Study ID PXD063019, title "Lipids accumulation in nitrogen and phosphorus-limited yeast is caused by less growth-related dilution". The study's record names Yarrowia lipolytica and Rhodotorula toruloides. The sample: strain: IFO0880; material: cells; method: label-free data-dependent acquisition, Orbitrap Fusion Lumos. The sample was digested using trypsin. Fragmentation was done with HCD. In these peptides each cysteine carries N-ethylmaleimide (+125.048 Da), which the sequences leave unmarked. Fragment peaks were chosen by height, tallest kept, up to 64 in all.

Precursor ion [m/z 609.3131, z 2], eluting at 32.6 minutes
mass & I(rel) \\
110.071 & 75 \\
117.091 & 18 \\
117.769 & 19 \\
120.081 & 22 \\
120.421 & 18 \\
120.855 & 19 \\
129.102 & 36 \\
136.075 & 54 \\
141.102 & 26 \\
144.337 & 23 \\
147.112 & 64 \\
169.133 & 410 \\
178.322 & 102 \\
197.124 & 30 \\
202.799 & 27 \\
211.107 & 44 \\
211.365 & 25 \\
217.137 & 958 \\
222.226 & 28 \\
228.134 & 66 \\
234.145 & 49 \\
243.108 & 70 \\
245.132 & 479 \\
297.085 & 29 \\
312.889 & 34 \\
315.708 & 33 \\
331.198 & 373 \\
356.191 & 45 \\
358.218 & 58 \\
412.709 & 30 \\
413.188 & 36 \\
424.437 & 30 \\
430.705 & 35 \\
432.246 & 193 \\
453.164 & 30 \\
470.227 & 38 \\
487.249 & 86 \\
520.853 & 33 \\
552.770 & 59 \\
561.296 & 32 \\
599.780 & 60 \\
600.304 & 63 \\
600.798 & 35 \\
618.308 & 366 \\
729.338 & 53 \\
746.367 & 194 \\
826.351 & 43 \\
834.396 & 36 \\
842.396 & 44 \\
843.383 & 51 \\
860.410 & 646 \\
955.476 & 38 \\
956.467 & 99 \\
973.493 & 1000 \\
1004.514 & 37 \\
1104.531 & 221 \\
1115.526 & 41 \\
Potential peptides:
1. IMLNQGETPSK (99%)
Calculated mass: 1216.6122 Da; Error: -0.4 ppm; Bonds covered: 9 of 10; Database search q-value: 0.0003; Neutral mass: 1216.612 Da
Peak annotations: {"129.10": "y1-H2O", "147.11": "y1", "217.14": "a2", "228.13": "int(LN)", "234.15": "y2", "243.11": "int(NQ)", "245.13": "b2", "331.20": "y3", "356.19": "int(LNQ)", "358.22": "b3", "430.71": "y8(2+)", "432.25": "y4", "487.25": "y9(2+)", "552.77": "y10(2+)", "600.30": "prec-H2O(2+)", "600.80": "prec-NH3(2+)", "618.31": "y6", "729.34": "y7-NH3", "746.37": "y7", "842.40": "y8-H2O", "843.38": "y8-NH3", "860.41": "y8", "955.48": "y9-H2O", "956.47": "y9-NH3", "973.49": "y9", "1104.53": "y10"}